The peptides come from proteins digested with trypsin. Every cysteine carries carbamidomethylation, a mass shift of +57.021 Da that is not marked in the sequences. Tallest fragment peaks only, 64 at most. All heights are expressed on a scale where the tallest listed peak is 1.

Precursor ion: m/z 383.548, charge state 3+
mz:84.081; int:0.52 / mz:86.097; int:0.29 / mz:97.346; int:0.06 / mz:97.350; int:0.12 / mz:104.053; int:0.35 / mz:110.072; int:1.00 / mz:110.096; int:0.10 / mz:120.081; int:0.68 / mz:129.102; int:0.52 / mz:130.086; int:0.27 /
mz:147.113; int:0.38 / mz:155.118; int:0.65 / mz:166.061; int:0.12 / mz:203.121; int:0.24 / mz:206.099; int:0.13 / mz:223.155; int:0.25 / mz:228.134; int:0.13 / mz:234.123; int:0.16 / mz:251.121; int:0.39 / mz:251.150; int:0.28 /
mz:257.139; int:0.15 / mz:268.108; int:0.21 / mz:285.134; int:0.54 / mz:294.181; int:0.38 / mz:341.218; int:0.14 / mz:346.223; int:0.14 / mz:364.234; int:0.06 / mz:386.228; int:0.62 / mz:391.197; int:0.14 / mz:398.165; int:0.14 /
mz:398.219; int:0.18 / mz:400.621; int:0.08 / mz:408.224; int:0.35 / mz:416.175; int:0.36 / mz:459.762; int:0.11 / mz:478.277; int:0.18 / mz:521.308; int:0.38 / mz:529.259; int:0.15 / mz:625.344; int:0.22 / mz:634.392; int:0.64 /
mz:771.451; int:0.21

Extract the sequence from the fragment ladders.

The precursor ion (m/z 383.548, charge 3+) has a neutral mass of 1147.622 Da.

Starting from water plus a proton (19.018), the y series reads from the C-terminus:
y1 147.113: +128.095 = K
y2 294.181: +147.068 = F
y3 408.224: +114.043 = N
y4 521.308: +113.084 = L/I
y5 634.392: +113.084 = L/I
y6 771.451: +137.059 = H
Final y -> MH+: 377.18 = an unread stretch

So far the sequence reads {377.18}HLLNFK, with masses in place of the unread parts. L stands for leucine or isoleucine, which have the same mass.

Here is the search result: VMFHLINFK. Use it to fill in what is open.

The gap of 377.18 is VMF, calculated 377.177.
Whole peptide: calculated 1147.621 Da, measured 1147.622.

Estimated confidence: 99%
Identified fragments: y1 (147.113); y2 (294.181); y3 (408.224); y4 (521.308); y5 (634.392); y6 (771.451); y6++ (386.228); y7++ (459.762); y1-H2O (129.102); y1-NH3 (130.086); y3-NH3 (391.197); a2 (203.121); int. HL-CO (223.155); int. IN (228.134); int. HL (251.150); int. FH-CO (257.139); int. FH (285.134); int. LIN (341.218); int. HLI (364.234); int. FHL (398.219); int. MFH (416.175); int. HLIN (478.277); int. MFHL (529.259); immonium K-NH3 (84.081); immonium L/I (86.097); immonium M (104.053); immonium H (110.072); immonium F (120.081)